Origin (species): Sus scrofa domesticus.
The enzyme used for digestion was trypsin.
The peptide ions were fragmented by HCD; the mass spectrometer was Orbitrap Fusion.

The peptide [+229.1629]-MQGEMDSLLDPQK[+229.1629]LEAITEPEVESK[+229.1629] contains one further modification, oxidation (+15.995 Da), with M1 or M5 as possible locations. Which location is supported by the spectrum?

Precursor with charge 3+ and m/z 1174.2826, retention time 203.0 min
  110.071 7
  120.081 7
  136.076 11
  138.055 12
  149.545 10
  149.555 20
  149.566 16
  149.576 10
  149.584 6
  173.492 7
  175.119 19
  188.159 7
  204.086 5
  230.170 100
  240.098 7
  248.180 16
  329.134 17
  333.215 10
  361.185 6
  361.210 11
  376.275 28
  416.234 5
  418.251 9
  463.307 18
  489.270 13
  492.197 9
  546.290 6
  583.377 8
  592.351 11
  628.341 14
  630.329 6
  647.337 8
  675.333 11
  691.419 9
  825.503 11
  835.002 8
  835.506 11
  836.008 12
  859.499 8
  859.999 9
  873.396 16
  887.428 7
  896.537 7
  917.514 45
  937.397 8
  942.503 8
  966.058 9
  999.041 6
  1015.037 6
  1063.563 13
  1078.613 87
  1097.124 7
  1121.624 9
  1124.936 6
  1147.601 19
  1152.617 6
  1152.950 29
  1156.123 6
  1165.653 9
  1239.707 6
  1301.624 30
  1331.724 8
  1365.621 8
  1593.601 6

M5 is the site: [+229.1629]-MQGEM[+15.9949]DSLLDPQK[+229.1629]LEAITEPEVESK[+229.1629]. b1 at 361.210, b2 at 489.270 and b4 at 675.333 can be explained by M5 but not by M1.

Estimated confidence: 99%
Marked peaks: 230.17 cleaved tag, 333.22 a1, 361.21 b1, 376.28 y1, 463.31 y2, 489.27 b2, 546.29 b3, 583.38 internal PQK[+229.1629], 592.35 y3, 647.34 a4, 675.33 b4, 691.42 y4, 825.50 internal PQK[+229.1629]LE, 873.40 b6-CH4SO, 896.54 internal PQK[+229.1629]LEA, 917.51 y6, 937.40 b6, 966.06 y13++, 1078.61 y15++, 1147.60 y8, 1152.95 p-CH4SO+++, 1301.62 b10-CH4SO, 1331.72 y10, 1365.62 b10